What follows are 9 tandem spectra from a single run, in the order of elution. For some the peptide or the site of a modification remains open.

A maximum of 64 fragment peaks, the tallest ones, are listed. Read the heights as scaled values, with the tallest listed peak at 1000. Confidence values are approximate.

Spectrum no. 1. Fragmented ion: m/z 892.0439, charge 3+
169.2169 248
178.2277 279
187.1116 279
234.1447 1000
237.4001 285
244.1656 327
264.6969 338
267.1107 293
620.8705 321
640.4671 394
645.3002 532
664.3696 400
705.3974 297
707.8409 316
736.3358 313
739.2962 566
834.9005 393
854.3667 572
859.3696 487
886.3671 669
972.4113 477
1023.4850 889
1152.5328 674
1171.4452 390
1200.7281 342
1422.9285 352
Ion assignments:
  234.1447 y2
  1023.4850 y10
  1152.5328 y11
  886.3671 precursor-17^3
  645.3002 y12^2
  859.3696 precursor-98^3
  972.4113 b9-98
  1171.4452 b21^2
Top candidate: QRGS[+79.9663]ETDTDSEVHESASDKDSVSK
Confidence in the match: doubtful, 30%
Not ruled out: QRGSET[+79.9663]DTDSEVHESASDKDSVSK (doubtful, 20%); QRGSETDTDS[+79.9663]EVHESASDKDSVSK (doubtful, 20%); QRGSETDT[+79.9663]DSEVHESASDKDSVSK (doubtful, 15%)
Protein match: Protein PRRC2C (Prrc2c, Q3TLH4)

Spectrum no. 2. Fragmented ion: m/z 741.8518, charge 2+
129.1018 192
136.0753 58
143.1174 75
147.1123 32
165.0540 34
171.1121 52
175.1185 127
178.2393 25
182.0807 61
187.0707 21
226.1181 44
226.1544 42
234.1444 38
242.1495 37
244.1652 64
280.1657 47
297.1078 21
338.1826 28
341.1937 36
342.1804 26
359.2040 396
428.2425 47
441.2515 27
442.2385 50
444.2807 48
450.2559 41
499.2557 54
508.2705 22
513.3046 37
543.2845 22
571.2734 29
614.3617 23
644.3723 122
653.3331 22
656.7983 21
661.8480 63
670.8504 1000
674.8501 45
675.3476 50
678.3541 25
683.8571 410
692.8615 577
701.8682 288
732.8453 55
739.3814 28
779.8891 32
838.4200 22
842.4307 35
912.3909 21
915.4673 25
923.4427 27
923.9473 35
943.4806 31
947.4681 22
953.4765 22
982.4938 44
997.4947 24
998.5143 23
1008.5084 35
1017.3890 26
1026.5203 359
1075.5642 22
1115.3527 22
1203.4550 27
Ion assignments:
  692.8615 precursor-98^2
  359.2040 y3
  1026.5203 b10-98
  175.1185 y1
  143.1174 a2
  732.8453 precursor-18^2
  171.1121 b2
  442.2385 y4-98
  450.2559 y8-98^2
  242.1495 b3
  341.1937 y3-18
  842.4307 b8
  943.4806 b9
  342.1804 y3-17
  543.2845 y5-98
  656.7983 y11^2
Top candidate: GLAEDVTRTT[+79.9663]PSR
Confidence in the match: confident, 99%
PTMs: phosphorylation on T10; Mass error: +1.0 ppm; Bonds covered: 6 of 12; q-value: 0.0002; Protein match: Paralemmin-1 (Palm, Q9Z0P4)

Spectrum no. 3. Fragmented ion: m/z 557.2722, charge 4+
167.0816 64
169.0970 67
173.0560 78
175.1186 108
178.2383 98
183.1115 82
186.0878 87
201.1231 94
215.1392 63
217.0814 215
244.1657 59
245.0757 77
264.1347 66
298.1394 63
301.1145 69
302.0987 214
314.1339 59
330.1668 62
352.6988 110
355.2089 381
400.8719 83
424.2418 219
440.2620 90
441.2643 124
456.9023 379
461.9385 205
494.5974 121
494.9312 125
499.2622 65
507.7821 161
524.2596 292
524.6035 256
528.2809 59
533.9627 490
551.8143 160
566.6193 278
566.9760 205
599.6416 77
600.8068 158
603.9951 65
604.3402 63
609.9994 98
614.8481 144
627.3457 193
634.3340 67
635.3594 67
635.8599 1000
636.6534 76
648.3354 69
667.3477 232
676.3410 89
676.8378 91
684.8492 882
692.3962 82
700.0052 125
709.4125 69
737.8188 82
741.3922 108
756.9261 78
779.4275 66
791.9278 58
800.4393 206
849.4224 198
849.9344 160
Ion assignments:
  635.8599 y12-98^2
  684.8492 y12^2
  355.2089 y6^2
  456.9023 y12^3
  566.6193 y15^3
  217.0814 internal SE
  302.0987 internal GDE
  800.4393 y15-98^2
  849.4224 y15^2
  551.8143 y10-98^2
  600.8068 y10^2
  700.0052 y19^3
  494.9312 y13^3 isotope
  494.5974 y13^3
  741.3922 y13^2
  175.1186 y1
  676.8378 y12-17^2 isotope
  676.3410 y12-17^2
  186.0878 b3
  400.8719 y10^3
  173.0560 internal GD
  756.9261 y14-98^2
  599.6416 y16^3
  245.0757 internal DE
  301.1145 b4
  709.4125 y6
  169.0970 internal PA
  330.1668 internal SEL
Top candidate: GAGDEVSELPAPARS[+79.9663]PPRSPR
Confidence in the match: confident, 98%
PTMs: phosphorylation on S15; Mass error: +0.3 ppm; Bonds covered: 10 of 20; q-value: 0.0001; Protein match: Voltage-dependent calcium channel beta subunit-associated regulatory protein (Cbarp, Q66L44)

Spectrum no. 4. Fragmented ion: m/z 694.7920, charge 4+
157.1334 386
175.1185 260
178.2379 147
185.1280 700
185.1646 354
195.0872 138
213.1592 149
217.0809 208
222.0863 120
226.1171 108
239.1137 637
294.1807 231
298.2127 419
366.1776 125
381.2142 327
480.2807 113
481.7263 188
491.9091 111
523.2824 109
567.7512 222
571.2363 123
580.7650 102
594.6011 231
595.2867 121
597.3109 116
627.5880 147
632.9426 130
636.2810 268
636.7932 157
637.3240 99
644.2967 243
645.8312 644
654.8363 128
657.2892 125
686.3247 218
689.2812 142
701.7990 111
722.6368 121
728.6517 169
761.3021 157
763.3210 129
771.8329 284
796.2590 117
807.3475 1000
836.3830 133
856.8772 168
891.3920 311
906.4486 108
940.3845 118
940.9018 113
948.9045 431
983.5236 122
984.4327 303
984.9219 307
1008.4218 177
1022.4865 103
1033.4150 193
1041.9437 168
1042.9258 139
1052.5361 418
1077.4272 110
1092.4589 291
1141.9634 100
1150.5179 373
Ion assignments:
  807.3475 y14-98^2
  185.1280 b2
  298.2127 b3
  157.1334 a2
  771.8329 y13-98^2
  636.2810 y10^2
  175.1185 y1
  567.7512 y9^2
  1033.4150 y18-98^2
  481.7263 y7^2
  856.8772 y15-98^2
  940.3845 y16-98^2
  701.7990 y11^2
  1077.4272 b20^2
Top candidate: LALVTDADS[+79.9663]VAS[+79.9663]AMHGDSHDRYER
Confidence in the match: confident, 98%
PTMs: phosphorylation on S9 and phosphorylation on S12; Mass error: +1.0 ppm; Bonds covered: 8 of 23; Protein match: Isoform 2 of Mechanosensitive cation channel TMEM63B (Tmem63b, Q3TWI9-2)

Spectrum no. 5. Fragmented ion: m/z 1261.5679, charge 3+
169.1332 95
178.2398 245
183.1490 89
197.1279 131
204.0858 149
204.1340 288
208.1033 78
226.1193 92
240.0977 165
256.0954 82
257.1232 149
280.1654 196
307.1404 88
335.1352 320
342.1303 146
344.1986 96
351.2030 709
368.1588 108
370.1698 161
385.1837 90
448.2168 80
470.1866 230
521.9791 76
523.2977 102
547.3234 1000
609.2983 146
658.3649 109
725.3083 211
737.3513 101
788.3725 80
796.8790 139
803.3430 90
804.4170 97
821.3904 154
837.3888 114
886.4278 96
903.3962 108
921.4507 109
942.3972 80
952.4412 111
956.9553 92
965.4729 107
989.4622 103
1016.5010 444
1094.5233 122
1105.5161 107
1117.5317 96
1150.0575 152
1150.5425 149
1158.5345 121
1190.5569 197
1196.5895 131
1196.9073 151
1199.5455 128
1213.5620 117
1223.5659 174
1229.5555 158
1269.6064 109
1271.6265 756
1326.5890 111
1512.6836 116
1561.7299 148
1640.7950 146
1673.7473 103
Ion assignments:
  547.3234 y5
  1271.6265 y12
  351.2030 y3
  1016.5010 y9
  204.1340 y2
  470.1866 internal PDEQ
  370.1698 internal PGSQ
  342.1303 internal PDE
  1640.7950 y16
  1199.5455 y33^3
  658.3649 y6-17
  903.3962 b16^2
  989.4622 y19^2
  804.4170 y7
  344.1986 internal PVF
  1117.5317 y10
  803.3430 b7-18
  256.0954 b3-98
Top candidate: EGS[+79.9663]PLKEESLAREDSPLGS[+79.9663]PGSQPGTPDEQPVFGK
Confidence in the match: tentative, 50%
Not ruled out: EGS[+79.9663]PLKEESLAREDS[+79.9663]PLGSPGSQPGTPDEQPVFGK (doubtful, 25%); EGSPLKEESLAREDS[+79.9663]PLGS[+79.9663]PGSQPGTPDEQPVFGK (doubtful, 5%); EGS[+79.9663]PLKEES[+79.9663]LAREDSPLGSPGSQPGTPDEQPVFGK (doubtful, 5%)
Protein match: Ermin (Ermn, Q5EBJ4)

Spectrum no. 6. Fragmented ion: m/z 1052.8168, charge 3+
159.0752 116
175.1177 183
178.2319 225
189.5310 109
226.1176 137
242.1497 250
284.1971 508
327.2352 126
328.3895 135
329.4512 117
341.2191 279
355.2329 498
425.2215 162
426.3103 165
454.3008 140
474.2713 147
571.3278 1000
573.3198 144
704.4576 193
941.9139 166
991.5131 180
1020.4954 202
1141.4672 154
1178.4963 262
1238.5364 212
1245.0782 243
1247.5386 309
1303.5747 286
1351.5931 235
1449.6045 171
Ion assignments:
  571.3278 y5
  284.1971 b3
  355.2329 b4
  341.2191 internal GLAV
  242.1497 internal GLA
  704.4576 b7
  1449.6045 y12
  426.3103 a5
  425.2215 internal PPMV
  474.2713 y4
  454.3008 b5
Top candidate: LGLAVIHGEAQC[+57.0215]TELDMDDGRHS[+79.9663]PPMVK
Confidence in the match: fairly confident, 85%
PTMs: carbamidomethylation on C12 and phosphorylation on S23; Mass error: +1.5 ppm; Bonds covered: 7 of 27; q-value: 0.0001; Protein match: Phosphoribosyl pyrophosphate synthase-associated protein 1 (Prpsap1, Q9D0M1)

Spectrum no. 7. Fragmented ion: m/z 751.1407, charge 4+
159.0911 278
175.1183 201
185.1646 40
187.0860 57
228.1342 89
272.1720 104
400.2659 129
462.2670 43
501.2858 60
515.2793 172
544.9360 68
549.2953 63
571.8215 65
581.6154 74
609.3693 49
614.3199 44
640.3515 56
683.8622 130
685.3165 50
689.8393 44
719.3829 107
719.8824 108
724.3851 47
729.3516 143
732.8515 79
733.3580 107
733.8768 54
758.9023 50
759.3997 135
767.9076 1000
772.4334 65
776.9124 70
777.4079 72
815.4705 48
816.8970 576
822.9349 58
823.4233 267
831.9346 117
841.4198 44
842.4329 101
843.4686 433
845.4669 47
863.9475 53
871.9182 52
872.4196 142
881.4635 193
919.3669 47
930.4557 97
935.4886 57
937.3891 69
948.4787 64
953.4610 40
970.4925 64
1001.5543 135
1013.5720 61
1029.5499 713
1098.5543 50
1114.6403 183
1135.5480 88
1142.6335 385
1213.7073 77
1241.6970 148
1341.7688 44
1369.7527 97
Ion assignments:
  767.9076 y16-98^2
  1029.5499 b8
  816.8970 y16^2
  843.4686 b7
  1142.6335 b9
  159.0911 W immonium
  175.1183 y1
  881.4635 y18-98^2
  1114.6403 a9
  515.2793 b8^2
  1241.6970 b10
  872.4196 y17-17^2
  1001.5543 a8
  683.8622 y14-98^2
  400.2659 y3
  831.9346 y17-98^2
  719.8824 y15-98^2 isotope
  733.3580 y14^2 isotope
  719.3829 y15-98^2
  930.4557 y18^2
  1369.7527 b11
  228.1342 internal VQ
  732.8515 y14^2
  1213.7073 a10
  544.9360 y16^3
  571.8215 b9^2
  772.4334 b6
  948.4787 y8
  640.3515 y13-98^2
  871.9182 y17-18^2
  609.3693 b5
  815.4705 a7
  1341.7688 a11
  841.4198 y23^3
Top candidate: LIRPEYAWIVQPASGAVSDRPGAS[+79.9663]PKR
Confidence in the match: fairly confident, 85%
Not ruled out: LIRPEYAWIVQPASGAVS[+79.9663]DRPGASPKR (doubtful, 10%)
PTMs: phosphorylation on S24; Mass error: +0.1 ppm; Bonds covered: 12 of 26; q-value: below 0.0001; Protein match: Nuclear pore complex protein Nup160 (Nup160, Q9Z0W3)

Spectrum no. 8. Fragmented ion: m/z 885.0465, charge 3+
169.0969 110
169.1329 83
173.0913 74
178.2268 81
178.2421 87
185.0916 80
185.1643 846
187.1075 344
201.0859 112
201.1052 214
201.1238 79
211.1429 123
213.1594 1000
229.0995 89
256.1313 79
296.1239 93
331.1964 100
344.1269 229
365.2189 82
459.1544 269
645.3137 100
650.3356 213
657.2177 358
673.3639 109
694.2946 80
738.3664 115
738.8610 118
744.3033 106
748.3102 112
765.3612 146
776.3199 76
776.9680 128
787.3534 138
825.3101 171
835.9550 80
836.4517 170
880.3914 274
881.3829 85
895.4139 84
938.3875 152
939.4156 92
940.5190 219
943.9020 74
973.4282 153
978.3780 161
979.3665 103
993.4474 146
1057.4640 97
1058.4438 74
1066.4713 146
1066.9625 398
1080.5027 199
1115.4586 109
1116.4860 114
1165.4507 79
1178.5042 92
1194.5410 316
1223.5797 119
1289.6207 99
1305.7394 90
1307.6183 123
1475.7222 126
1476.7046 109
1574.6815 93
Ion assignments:
  213.1594 b2
  185.1643 a2
  187.1075 y2
  1194.5410 y11-98
  880.3914 y8-98
  459.1544 internal PMDD
  344.1269 internal PMD
  201.1052 internal PM-28
  650.3356 y6-98
  1080.5027 y10-98
  978.3780 y8
  765.3612 y7-98
  787.3534 y14^2
  1475.7222 y14-98
  211.1429 internal LP
  1307.6183 y12-98
  738.3664 y14-98^2
  748.3102 y6
  169.0969 y2-18
  1115.4586 y20-98^2
  229.0995 internal PM
  694.2946 y12-18^2
  201.1238 internal SL
  256.1313 y3-98
  943.9020 y17-98^2
Top candidate: LVLPMDDS[+79.9663]EPALNSLDDTRHS[+79.9663]PA
Confidence in the match: fairly confident, 90%
Not ruled out: LVLPMDDS[+79.9663]EPALNSLDDT[+79.9663]RHSPA (doubtful, 10%)
PTMs: phosphorylation on S8 and phosphorylation on S21; Mass error: -0.1 ppm; Bonds covered: 5 of 22; Protein match: Sodium/hydrogen exchanger 6 (Slc9a6, A1L3P4)

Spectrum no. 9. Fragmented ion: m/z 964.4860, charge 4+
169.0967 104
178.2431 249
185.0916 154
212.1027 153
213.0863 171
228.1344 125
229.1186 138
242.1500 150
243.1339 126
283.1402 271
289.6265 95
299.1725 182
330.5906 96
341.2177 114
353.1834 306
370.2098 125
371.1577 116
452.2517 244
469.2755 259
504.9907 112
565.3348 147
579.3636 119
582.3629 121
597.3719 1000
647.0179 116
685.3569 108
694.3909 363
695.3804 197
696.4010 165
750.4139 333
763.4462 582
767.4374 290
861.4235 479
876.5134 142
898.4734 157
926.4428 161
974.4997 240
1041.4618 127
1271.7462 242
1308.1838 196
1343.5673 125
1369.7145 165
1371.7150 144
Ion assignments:
  597.3719 y5
  763.4462 y7-98
  861.4235 y7
  750.4139 b7-17
  353.1834 b3-17
  767.4374 b7
  283.1402 internal PNA
  469.2755 b4
  452.2517 b4-17
  1271.7462 y12-98
  974.4997 y8
  299.1725 internal INA
  213.0863 internal DP
  696.4010 b6
  1369.7145 y12
  898.4734 b8
  185.0916 internal DP-28
  212.1027 internal PN
  242.1500 b2
  565.3348 b5-17
  876.5134 y8-98
  229.1186 internal ID
  243.1339 internal LE
  370.2098 b3
  228.1344 internal QV
  582.3629 b5
  371.1577 internal PDGT
  341.2177 internal LQV
  685.3569 y12^2
Top candidate: QLQVINAMIDPDGTLEALNNMGFPNAILPS[+79.9663]PPKQK
Confidence in the match: fairly confident, 90%
PTMs: phosphorylation on S30; Mass error: +0.0 ppm; Bonds covered: 11 of 34; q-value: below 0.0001; Protein match: Centrosomal protein of 170 kDa (Cep170, Q6A065)

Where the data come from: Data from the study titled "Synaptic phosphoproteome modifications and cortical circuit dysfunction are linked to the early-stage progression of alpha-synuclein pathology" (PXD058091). The biological source of the sample is Mus musculus. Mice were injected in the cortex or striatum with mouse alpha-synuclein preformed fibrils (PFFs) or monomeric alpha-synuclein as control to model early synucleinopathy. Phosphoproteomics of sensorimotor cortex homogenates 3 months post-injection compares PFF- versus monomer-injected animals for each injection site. Experimental condition: strain: C57; material: sensorimotor cortex homogenate; treatment: alpha-synuclein preformed fibrils; time: 3 months post-injection; extract: phosphopeptide enrichment (PolyMAC). Proteolysis: trypsin. The spectra come from Orbitrap Fusion Lumos, and fragmentation was by HCD.